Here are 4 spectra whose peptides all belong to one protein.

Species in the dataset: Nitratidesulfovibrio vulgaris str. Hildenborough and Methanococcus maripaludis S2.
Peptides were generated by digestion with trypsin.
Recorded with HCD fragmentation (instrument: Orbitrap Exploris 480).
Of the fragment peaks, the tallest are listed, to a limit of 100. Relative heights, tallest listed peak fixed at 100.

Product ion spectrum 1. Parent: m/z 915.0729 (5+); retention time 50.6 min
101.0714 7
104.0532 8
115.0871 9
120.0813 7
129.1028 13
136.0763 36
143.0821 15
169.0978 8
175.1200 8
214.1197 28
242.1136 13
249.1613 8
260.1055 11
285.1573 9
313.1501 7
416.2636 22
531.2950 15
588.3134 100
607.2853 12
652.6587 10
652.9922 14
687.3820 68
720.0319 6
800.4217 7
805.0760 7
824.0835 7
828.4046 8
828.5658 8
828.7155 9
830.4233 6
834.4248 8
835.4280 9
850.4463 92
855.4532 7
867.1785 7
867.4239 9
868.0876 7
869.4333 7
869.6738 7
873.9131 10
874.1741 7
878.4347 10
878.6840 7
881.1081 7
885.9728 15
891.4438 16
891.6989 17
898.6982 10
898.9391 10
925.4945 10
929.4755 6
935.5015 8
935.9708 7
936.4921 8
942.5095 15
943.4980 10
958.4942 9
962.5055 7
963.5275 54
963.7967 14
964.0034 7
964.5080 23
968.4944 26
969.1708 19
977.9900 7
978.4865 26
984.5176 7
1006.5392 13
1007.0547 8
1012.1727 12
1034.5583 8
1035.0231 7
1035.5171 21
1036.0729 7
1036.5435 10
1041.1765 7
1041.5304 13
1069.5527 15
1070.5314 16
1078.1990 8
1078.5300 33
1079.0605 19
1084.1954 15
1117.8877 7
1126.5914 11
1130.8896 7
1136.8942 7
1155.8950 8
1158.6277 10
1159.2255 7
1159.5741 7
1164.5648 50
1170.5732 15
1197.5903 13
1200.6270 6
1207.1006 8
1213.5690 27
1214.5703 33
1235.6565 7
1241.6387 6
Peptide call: MQIKAEEISKIIEEQIQSYEQRVEMSETGTVLYVGDGIAR (near certain, 99%)
Matched peaks:
y6+ 588.3134
y8+ 850.4463
y7+ 687.3820
y9+ 963.5275
Imm-Y 136.0763
b24+++ 968.4944
y4+ 416.2636
b16++ 942.5095
b15++ 885.9728
b27+++ 1084.1954
b30+++ 1170.5732
y5+ 531.2950
b18-NH3++ 1041.5304
b17++ 1006.5392
b25+++ 1012.1727
b2+ 260.1055
b8+ 943.4980
b23+++ 925.4945
b10+ 1158.6277
y1+ 175.1200
Imm-M 104.0532
b29+++ 1136.8942
b26+++ 1041.1765
b28+++ 1117.8877
Imm-Q 101.0714
b7+ 830.4233

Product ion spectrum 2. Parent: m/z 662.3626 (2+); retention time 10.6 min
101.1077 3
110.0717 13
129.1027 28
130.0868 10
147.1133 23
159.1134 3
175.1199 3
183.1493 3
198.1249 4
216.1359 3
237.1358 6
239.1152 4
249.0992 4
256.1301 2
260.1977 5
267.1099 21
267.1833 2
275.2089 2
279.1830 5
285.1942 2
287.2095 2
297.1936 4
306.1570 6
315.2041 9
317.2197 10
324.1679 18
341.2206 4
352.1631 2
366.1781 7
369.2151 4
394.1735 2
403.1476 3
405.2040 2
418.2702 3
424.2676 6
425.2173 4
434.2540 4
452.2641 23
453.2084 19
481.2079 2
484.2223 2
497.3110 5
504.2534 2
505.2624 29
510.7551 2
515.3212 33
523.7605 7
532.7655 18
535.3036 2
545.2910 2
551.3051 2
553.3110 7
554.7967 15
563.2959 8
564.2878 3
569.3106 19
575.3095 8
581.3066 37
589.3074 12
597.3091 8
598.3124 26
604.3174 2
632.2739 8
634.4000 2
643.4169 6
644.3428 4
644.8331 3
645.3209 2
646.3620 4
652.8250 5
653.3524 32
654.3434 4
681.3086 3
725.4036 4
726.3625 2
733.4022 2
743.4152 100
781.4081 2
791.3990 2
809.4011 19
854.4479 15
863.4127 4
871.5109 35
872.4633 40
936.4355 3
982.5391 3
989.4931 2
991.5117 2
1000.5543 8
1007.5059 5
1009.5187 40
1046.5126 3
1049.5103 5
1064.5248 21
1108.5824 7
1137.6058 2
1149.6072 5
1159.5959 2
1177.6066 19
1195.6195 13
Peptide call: KSVHEPMPTGIK (near certain, 99%)
Matched peaks:
y7+ 743.4152
y9+ 1009.5187
y8+ 872.4633
b5+ 581.3066
y5+ 515.3212
precursor-H2O++ 653.3524
y9++ 505.2624
y1-H2O+ 129.1027
y11++ 598.3124
y1+ 147.1133
b4+ 452.2641
internal HE 267.1099
b10+ 1064.5248
internal SVHE 453.2084
b11+ 1177.6066
b7+ 809.4011
internal SVH 324.1679
b10++ 532.7655
y8-H2O+ 854.4479
y10++ 554.7967
y11+ 1195.6195
Imm-H 110.0717
b11++ 589.3074
y1-NH3+ 130.0868
y3+ 317.2197
b3+ 315.2041
b5-H2O+ 563.2959
internal PMPTGI 597.3091
a5+ 553.3110
y10+ 1108.5824
b10-H2O++ 523.7605
internal VHE 366.1781
internal VH 237.1358
internal SVH-H2O 306.1570
a4+ 424.2676
y2+ 260.1977
a11+ 1149.6072
b9+ 1007.5059
y5-H2O+ 497.3110
b3-H2O+ 297.1936
y7-H2O+ 725.4036
internal HE-H2O 249.0992
internal PTGI 369.2151
y6+ 646.3620
b4-H2O+ 434.2540
b2-H2O+ 198.1249
internal HE-CO 239.1152
b10-H2O+ 1046.5126
y4+ 418.2702
a1+ 101.1077
b2+ 216.1359
y9-H2O+ 991.5117
internal PMPTG 484.2223
internal PTG 256.1301
b7++ 405.2040
b9-H2O+ 989.4931
b11-H2O+ 1159.5959
a7+ 781.4081
b9++ 504.2534
a3+ 287.2095

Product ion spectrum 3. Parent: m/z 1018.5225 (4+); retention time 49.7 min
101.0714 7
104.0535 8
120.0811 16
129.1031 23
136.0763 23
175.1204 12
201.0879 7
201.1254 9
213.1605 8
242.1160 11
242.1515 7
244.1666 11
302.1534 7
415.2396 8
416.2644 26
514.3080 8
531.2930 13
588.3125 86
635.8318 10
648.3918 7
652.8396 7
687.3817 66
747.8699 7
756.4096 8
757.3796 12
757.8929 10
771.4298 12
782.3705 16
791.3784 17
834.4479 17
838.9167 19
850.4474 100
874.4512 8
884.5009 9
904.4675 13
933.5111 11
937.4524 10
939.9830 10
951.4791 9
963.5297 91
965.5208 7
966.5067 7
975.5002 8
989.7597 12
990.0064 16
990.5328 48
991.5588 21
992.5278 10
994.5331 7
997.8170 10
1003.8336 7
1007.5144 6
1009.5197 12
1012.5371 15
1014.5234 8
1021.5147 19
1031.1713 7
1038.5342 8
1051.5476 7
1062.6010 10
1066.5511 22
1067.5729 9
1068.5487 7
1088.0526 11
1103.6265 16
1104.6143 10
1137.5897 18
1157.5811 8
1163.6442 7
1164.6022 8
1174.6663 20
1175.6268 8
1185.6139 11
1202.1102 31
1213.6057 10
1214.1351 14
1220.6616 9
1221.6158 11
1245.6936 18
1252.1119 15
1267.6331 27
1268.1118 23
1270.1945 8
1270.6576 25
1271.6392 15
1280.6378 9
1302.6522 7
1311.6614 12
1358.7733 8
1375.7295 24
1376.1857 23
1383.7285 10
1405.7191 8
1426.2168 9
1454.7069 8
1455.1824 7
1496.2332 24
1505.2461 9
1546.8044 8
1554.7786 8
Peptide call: AEEISKIIEEQIQSYEQRVEMSETGTVLYVGDGIAR (near certain, 99%)
Matched peaks:
y8+ 850.4474
y9+ 963.5297
y6+ 588.3125
y7+ 687.3817
b20++ 1202.1102
b21++ 1267.6331
y4+ 416.2644
b11+ 1270.6576
b26-H2O++ 1496.2332
Imm-Y 136.0763
b19++ 1137.5897
y5+ 531.2930
b7+ 771.4298
y1+ 175.1204
b18++ 1088.0526
y18-H2O++ 939.9830
b16-NH3++ 937.4524
y10+ 1062.6010
b11++ 635.8318
b12+ 1383.7285
y12+ 1220.6616
y23++ 1280.6378
b26++ 1505.2461
internal IS 201.1254
internal VL 213.1605
b13++ 756.4096
b27++ 1554.7786
b25++ 1454.7069
Imm-M 104.0535
b2+ 201.0879
Imm-Q 101.0714
y11+ 1163.6442
b26+++ 1003.8336
internal QI 242.1515
Probable second peptide in the scan: MAVLVLGHMNPDTDSIIAAIGVADLMTKR (3+), giving b3+ 302.1534, b4+ 415.2396, b5+ 514.3080, y5+ 648.3918, y10+ 1103.6265, y11+ 1174.6663

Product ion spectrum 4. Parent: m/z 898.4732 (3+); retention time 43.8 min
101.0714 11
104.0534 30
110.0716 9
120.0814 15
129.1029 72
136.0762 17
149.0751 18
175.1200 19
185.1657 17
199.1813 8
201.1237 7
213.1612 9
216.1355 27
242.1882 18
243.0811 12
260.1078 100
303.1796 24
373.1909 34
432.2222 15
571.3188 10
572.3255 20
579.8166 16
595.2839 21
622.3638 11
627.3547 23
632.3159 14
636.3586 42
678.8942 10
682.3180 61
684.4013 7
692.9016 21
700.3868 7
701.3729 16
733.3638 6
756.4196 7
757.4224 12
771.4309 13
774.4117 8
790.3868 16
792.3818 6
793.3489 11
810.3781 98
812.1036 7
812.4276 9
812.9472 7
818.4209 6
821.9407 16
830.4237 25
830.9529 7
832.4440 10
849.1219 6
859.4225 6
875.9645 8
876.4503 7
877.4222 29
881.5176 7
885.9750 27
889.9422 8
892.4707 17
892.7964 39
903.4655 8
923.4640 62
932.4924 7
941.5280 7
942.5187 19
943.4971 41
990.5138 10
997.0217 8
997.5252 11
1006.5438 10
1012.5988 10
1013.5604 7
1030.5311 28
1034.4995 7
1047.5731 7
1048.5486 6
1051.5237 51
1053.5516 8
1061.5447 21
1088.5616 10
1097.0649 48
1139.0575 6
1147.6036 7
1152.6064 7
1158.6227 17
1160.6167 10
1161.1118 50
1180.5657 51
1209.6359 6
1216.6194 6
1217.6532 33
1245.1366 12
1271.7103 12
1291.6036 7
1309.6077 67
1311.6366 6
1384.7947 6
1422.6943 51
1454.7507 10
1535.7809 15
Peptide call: MQIKAEEISKIIEEQIQSYEQR (near certain, 99%)
Matched peaks:
b2+ 260.1078
y6+ 810.3781
y10+ 1309.6077
y7+ 923.4640
y5+ 682.3180
y11+ 1422.6943
y9+ 1180.5657
y8+ 1051.5237
y19++ 1161.1118
y18++ 1097.0649
b11++ 636.3586
b8+ 943.4971
precursor-NH3+++ 892.7964
b3+ 373.1909
y20++ 1217.6532
Imm-M 104.0534
b9+ 1030.5311
internal SK 216.1355
b15++ 885.9750
y2+ 303.1796
b11-H2O++ 627.3547
b12++ 692.9016
y17++ 1061.5447
y4+ 595.2839
b5+ 572.3255
y1+ 175.1200
b16++ 942.5187
internal IK 242.1882
b10+ 1158.6227
Imm-Y 136.0762
precursor-H2O+++ 892.4707
b6+ 701.3729
b10++ 579.8166
b14++ 821.9407
y12+ 1535.7809
y3+ 432.2222
b11+ 1271.7103
b13++ 757.4224
b2-NH3+ 243.0811
y16++ isotope 997.5252
y6-NH3+ 793.3489
Imm-Q 101.0714
b17++ 1006.5438
y13++ 832.4440
y14++ 875.9645
y19+++ 774.4117
y16++ 997.0217
y15++ 932.4924
internal IS 201.1237
y10-H2O+ 1291.6036
y19-NH3++ 1152.6064
y20+++ 812.1036
y8-NH3+ 1034.4995
b12+ 1384.7947

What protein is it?
ATP synthase subunit alpha (atpA, Q72E02, Nitratidesulfovibrio vulgaris).

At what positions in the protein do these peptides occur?
MQIKAEEISKIIEEQIQSYEQR (1-22), MQIKAEEISKIIEEQIQSYEQRVEMSETGTVLYVGDGIAR (1-40), AEEISKIIEEQIQSYEQRVEMSETGTVLYVGDGIAR (5-40), KSVHEPMPTGIK (140-151).

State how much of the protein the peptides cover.
Out of 502 residues, 52; that is 10%.